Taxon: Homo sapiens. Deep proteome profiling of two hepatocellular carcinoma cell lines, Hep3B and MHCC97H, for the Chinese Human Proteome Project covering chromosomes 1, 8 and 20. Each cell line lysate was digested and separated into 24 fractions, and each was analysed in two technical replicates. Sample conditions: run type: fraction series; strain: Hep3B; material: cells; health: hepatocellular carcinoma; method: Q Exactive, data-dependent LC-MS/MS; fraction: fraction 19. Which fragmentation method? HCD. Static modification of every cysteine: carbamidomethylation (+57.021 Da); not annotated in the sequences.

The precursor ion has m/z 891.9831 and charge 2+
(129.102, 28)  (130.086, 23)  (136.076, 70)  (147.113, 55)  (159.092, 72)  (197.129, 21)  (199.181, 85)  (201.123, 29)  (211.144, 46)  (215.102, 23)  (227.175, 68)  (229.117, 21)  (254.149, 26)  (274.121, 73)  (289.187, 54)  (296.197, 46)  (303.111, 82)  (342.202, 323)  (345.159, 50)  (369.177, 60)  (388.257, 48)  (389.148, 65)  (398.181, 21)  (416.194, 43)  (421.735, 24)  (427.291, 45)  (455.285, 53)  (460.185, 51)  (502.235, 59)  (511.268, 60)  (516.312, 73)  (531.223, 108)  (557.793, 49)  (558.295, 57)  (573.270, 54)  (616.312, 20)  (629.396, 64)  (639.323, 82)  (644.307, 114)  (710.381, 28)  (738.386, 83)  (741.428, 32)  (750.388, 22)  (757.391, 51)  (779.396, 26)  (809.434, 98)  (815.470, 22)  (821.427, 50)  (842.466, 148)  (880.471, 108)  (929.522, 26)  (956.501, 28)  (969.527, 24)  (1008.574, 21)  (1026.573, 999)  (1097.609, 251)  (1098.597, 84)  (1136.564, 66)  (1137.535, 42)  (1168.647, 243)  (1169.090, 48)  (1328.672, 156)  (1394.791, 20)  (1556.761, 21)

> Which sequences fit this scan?
LLDLCAAPGGWLQVAAK (confidence 0.99)

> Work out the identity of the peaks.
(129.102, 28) [y1-H2O]  (130.086, 23) [y1-NH3]  (136.076, 70) [unknown]  (147.113, 55) [y1]  (159.092, 72) [imm. W]  (197.129, 21) [unknown]  (199.181, 85) [a2]  (201.123, 29) [y2-NH3]  (211.144, 46) [unknown]  (215.102, 23) [unknown]  (227.175, 68) [b2]  (229.117, 21) [internal LD]  (254.149, 26) [unknown]  (274.121, 73) [internal LC]  (289.187, 54) [y3]  (296.197, 46) [unknown]  (303.111, 82) [internal CAA]  (342.202, 323) [b3]  (345.159, 50) [internal LCA]  (369.177, 60) [unknown]  (388.257, 48) [y4]  (389.148, 65) [internal DLC]  (398.181, 21) [internal PGGW]  (416.194, 43) [internal LCAA]  (421.735, 24) [unknown]  (427.291, 45) [a4]  (455.285, 53) [b4]  (460.185, 51) [internal DLCA]  (502.235, 59) [internal LDLC]  (511.268, 60) [internal PGGWL]  (516.312, 73) [y5]  (531.223, 108) [unknown]  (557.793, 49) [unknown]  (558.295, 57) [unknown]  (573.270, 54) [unknown]  (616.312, 20) [unknown]  (629.396, 64) [y6]  (639.323, 82) [internal PGGWLQ]  (644.307, 114) [unknown]  (710.381, 28) [unknown]  (738.386, 83) [unknown]  (741.428, 32) [unknown]  (750.388, 22) [unknown]  (757.391, 51) [b7]  (779.396, 26) [unknown]  (809.434, 98) [unknown]  (815.470, 22) [y7]  (821.427, 50) [unknown]  (842.466, 148) [unknown]  (880.471, 108) [unknown]  (929.522, 26) [y9]  (956.501, 28) [unknown]  (969.527, 24) [unknown]  (1008.574, 21) [unknown]  (1026.573, 999) [y10]  (1097.609, 251) [y11]  (1098.597, 84) [unknown]  (1136.564, 66) [b11-H2O]  (1137.535, 42) [unknown]  (1168.647, 243) [y12]  (1169.090, 48) [unknown]  (1328.672, 156) [y13]  (1394.791, 20) [unknown]  (1556.761, 21) [unknown]